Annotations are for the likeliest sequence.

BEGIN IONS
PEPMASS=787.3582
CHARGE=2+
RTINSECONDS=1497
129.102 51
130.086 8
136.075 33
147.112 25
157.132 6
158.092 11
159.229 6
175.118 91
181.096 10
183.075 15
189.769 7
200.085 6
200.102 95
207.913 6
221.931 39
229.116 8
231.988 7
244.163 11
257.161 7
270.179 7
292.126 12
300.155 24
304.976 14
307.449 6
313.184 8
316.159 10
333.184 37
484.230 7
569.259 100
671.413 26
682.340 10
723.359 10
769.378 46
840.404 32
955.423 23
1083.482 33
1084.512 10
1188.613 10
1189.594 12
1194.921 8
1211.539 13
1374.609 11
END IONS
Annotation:
175.118 → y1
569.259 → y4
682.340 → y5
769.378 → y6
840.404 → y7
955.423 → y8
1083.482 → y9
1211.539 → y10
1374.609 → y11
200.102 → b2
158.092 → y1-17
183.075 → b2-17
1084.512 → b10-18
292.126 → int(QY)
136.075 → immonium Y
Best match: AQYQQDASLPHC[Carbamidomethyl]R, probability 99%
Modifications: carbamidomethylation on C12 | Calculated monoisotopic mass: 1572.7103 Da | Precursor error: -5.4 ppm | Share of listed intensity explained: 59% | Source protein: General transcription and DNA repair factor IIH helicase subunit XPD (Ercc2, O08811) | Protein's organism: Mus musculus | Measured neutral mass: 1572.702 Da

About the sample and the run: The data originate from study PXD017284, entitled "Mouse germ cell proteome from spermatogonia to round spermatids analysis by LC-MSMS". The material is from Mus musculus. Conditions of this sample: material: male germ cells; fraction: fraction 1. Peptides were produced with trypsin as the protease. Spectra were acquired by HCD fragmentation; the instrument was Q Exactive HF.